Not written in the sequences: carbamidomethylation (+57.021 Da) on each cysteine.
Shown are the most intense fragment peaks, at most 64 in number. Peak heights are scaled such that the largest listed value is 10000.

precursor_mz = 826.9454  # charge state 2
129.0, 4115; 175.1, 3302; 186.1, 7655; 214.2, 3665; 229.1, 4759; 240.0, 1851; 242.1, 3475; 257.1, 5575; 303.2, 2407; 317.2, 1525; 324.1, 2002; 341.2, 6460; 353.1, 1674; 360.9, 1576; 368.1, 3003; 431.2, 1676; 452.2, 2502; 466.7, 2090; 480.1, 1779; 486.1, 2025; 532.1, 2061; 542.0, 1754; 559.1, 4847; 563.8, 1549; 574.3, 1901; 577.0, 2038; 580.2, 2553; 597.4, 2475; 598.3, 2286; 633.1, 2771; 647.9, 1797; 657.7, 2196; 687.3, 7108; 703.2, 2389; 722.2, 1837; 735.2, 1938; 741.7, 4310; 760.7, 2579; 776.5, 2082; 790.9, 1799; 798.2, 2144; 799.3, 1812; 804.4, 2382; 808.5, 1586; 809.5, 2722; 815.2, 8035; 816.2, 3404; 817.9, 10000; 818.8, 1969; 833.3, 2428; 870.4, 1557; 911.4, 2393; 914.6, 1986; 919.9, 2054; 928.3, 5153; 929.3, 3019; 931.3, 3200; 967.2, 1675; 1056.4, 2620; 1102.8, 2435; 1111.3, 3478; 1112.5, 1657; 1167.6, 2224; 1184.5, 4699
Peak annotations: 175.1 y(1), 303.2 y(2), 431.2 y(3), 559.1 y(4), 687.3 y(5), 815.2 y(6), 928.3 y(7), 1056.4 y(8), 1184.5 y(9), 242.1 b(2), 341.2 b(3), 597.4 b(5), 911.4 y(7)-NH3, 1167.6 y(9)-NH3, 324.1 b(3)-NH3, 452.2 b(4)-NH3, 580.2 b(5)-NH3, 214.2 a(2), 817.9 p-H2O^2+, 816.2 y(6) 13C, 929.3 y(7) 13C
Interpretation: QLVQQQIQQQQQR (99%)
Modifications: none; Elemental formula: C68H117N25O23; Monoisotopic mass: 1651.8754 Da; Matched intensity: 44%; Bonds covered: 11 of 12; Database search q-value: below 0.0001; Protein's organism: Drosophila melanogaster; Residues the ladder does not order: Q1-L2

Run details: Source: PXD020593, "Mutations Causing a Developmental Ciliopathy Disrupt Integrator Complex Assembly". Species listed for the study: Drosophila melanogaster and Homo sapiens. The sample: strain: S2. Protease for the digest: trypsin. The peptides were measured on Orbitrap Fusion. Fragment m/z values are accurate only to about 0.5.